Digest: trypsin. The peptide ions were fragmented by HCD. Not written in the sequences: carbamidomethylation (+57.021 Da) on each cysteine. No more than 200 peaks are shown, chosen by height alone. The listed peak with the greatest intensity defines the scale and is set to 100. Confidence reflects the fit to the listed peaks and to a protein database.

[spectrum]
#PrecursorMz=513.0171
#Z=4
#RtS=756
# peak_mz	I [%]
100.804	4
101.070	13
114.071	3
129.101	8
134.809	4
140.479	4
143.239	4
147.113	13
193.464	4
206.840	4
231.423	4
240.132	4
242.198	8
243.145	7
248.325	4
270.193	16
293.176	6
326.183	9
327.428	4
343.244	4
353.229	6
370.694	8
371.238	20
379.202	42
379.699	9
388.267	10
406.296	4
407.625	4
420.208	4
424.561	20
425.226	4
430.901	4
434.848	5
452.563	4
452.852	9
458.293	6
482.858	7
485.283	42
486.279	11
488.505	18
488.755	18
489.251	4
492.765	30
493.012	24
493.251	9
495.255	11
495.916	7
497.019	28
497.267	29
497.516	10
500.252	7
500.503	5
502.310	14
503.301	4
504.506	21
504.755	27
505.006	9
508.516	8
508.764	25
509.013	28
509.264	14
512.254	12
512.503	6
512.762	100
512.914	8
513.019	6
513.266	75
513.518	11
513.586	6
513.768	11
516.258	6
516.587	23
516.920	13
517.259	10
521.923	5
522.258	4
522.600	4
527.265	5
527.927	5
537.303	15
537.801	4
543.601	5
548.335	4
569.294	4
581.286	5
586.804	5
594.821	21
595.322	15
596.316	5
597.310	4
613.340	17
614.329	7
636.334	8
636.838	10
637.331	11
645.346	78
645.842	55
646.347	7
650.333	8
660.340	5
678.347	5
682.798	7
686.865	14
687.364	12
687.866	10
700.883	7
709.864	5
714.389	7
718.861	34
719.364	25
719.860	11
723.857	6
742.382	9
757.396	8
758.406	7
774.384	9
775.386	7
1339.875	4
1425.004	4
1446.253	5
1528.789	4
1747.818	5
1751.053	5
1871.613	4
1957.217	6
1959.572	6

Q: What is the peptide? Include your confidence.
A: RITNQM[+15.9949]TDSSRERPITK, firm, 99%

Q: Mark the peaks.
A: 147.113 [y1], 458.293 [y4], 537.303 [y9(2+)], 594.821 [y10(2+)], 645.346 [y11(2+)], 718.861 [y12(2+)], 270.193 [b2], 371.238 [b3], 485.283 [b4], 243.145 [b4(2+)], 613.340 [b5], 129.101 [y1-H2O], 636.334 [y11-H2O(2+)], 636.838 [y11-NH3(2+)], 686.865 [y12-CH4SO(2+)], 709.864 [y12-H2O(2+)], 774.384 [y13-NH3(2+)], 353.229 [b3-H2O], 596.316 [b5-NH3], 242.198 [a2], 343.244 [a3], 497.019 [p-CH4SO(4+)], 508.516 [p-H2O(4+)], 508.764 [p-NH3(4+)], 513.019 [p(4+)], 101.070 [immonium Q], 497.267 [p-CH4SO(4+) iso1], 497.516 [p-CH4SO(4+) iso2], 509.013 [p-NH3(4+) iso1], 509.264 [p-NH3(4+) iso2], 537.801 [y9(2+) iso1], 595.322 [y10(2+) iso1], 645.842 [y11(2+) iso1], 646.347 [y11(2+) iso2], 687.364 [y12-CH4SO(2+) iso1], 687.866 [y12-CH4SO(2+) iso2], 719.364 [y12(2+) iso1], 719.860 [y12(2+) iso2]

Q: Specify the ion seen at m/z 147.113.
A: The ion at m/z 147.113 is y1, corresponding to the last residue (K), charge 1+.

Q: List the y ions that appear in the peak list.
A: y1, y4, y9, y10, y11 and y12.

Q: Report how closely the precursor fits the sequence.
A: m/z calculated: 513.0181. Resulting error: -1.9 ppm.